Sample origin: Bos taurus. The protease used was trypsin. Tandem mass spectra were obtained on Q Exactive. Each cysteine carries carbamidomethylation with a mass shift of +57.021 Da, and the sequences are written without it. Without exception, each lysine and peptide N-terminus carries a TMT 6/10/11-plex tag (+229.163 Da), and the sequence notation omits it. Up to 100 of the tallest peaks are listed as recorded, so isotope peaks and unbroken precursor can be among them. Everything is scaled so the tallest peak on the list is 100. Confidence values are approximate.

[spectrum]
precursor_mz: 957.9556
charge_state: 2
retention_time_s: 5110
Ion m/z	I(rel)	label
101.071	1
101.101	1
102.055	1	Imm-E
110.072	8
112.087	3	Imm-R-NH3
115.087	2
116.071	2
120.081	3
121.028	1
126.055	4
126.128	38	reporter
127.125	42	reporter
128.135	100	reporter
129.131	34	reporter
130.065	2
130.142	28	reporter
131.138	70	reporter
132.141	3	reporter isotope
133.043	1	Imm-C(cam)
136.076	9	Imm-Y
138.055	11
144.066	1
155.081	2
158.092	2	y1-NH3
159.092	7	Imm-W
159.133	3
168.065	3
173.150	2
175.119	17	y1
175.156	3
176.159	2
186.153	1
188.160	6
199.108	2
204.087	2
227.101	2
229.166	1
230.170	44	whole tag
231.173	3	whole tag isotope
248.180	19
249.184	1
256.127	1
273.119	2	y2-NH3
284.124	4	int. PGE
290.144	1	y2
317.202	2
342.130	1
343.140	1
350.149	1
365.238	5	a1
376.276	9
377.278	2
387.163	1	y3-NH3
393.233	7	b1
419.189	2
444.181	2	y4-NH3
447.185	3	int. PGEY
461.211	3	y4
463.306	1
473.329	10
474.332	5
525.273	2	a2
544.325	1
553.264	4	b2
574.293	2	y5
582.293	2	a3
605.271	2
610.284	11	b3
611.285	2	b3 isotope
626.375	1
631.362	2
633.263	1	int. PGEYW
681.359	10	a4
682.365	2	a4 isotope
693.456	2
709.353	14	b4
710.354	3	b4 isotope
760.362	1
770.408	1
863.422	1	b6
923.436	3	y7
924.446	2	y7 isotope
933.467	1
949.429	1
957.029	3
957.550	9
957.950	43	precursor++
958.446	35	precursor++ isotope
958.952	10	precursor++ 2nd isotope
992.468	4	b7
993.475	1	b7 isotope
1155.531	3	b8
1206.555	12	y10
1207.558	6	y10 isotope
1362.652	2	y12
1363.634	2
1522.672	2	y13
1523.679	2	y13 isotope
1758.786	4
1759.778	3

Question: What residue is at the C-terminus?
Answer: R, arginine.

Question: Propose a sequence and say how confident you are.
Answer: YCGVPGEYWLGNDR
Confidence: firm

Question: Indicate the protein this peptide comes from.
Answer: Fibrinogen beta chain (FGB, P02676), residues 292 to 305.

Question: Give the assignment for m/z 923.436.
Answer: You are looking at y7 at m/z 923.436, which corresponds to the last 7 residues (YWLGNDR), charge 1+.

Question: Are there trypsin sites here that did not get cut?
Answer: None.